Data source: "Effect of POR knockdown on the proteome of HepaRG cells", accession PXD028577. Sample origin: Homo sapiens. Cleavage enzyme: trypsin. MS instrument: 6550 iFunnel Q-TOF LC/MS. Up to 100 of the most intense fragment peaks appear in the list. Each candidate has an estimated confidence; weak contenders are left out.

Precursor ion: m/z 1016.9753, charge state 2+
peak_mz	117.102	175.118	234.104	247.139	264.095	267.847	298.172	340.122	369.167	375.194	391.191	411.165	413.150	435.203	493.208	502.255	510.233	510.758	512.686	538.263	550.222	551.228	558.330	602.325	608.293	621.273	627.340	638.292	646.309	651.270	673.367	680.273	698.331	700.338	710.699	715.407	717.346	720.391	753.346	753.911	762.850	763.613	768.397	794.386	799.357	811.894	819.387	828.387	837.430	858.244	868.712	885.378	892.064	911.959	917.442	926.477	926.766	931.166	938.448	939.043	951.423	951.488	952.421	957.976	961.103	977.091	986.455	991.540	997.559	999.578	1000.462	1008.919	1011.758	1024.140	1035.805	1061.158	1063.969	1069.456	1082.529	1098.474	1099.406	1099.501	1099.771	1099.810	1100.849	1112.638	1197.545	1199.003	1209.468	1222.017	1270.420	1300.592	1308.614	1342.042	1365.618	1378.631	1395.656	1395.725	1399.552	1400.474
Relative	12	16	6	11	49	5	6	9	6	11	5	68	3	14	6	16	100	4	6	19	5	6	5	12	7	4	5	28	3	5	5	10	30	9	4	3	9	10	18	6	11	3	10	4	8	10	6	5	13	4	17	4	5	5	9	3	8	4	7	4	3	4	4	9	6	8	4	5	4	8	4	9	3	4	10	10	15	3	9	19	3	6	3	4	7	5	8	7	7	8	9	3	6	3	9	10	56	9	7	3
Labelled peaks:
  175.12 y1 +R
  435.20 y3 +EM
  550.22 y4 +D
  651.27 y5 +T
  951.42 y8 +SNV
  1098.47 y9 +F
  1197.55 y10 +V
  1395.66 y12 +PT
  698.33 y12²⁺
  811.89 y14²⁺ +VQ
  264.10 b2 +[Carbamyl]-GY
  411.17 b3 +F
  510.23 b4 +V
  638.29 b5 +Q
  1082.53 b9
  1378.63 y12-NH3
  753.35 y13-H2O²⁺
  621.27 b5-NH3
  717.35 b6-H2O
  917.44 b8-H2O
  538.26 internal-YFVQ
Hits: {"[Carbamyl]-GYFVQPTVFSNVTDEMR": "probable"}
Formula: C90H133N23O29S | Error: +0.0 ppm | Share of listed intensity explained: 48% | Cleavages seen: 11 of 16 | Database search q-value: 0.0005 | Species: Homo sapiens | Residues whose order the peaks leave open: G1-Y2, P6-T7, S10-V12, E15-M16